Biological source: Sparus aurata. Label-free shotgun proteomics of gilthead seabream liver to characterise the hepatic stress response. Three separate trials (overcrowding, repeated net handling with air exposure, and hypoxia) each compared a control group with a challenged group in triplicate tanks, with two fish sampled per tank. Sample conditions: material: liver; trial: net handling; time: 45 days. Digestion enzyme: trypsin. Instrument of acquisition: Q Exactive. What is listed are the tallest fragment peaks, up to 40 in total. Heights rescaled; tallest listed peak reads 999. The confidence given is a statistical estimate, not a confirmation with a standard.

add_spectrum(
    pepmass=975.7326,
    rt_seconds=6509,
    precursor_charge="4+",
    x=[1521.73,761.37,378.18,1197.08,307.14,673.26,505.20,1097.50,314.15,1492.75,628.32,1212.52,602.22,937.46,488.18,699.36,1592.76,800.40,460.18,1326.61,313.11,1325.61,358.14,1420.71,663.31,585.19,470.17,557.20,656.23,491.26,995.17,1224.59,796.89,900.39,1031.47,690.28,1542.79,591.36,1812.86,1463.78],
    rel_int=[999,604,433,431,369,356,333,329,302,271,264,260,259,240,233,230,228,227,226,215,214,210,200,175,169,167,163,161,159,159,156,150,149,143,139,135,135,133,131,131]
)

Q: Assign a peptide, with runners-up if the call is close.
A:
* GADNFNAQVIILNHPGQINAGYAPVLDC[Carbamidomethyl]HTAHIAC[Carbamidomethyl]K - confident

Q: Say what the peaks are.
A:
- y2, 307.14
- internal NAQ, 314.15
- b4, 358.14
- y3, 378.18
- b5-NH3, 488.18
- y4, 491.26
- b5, 505.20
- b6-NH3, 602.22
- y5, 628.32
- y11++, 663.31
- b7-NH3, 673.26
- b7, 690.28
- y6, 699.36
- y13++, 761.37
- y14++, 796.89
- y7, 800.40
- b9-NH3, 900.39
- y8, 937.46
- y27+++, 995.17
- y9, 1097.50
- y22++, 1197.08
- y10, 1212.52
- y11, 1325.61
- y11 isotope, 1326.61
- y13, 1521.73
- y14, 1592.76
- y16, 1812.86

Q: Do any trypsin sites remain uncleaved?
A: Zero.

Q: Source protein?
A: Elongation factor 1-alpha (LOC115578802, A0A671YVJ2), residues 336 to 371.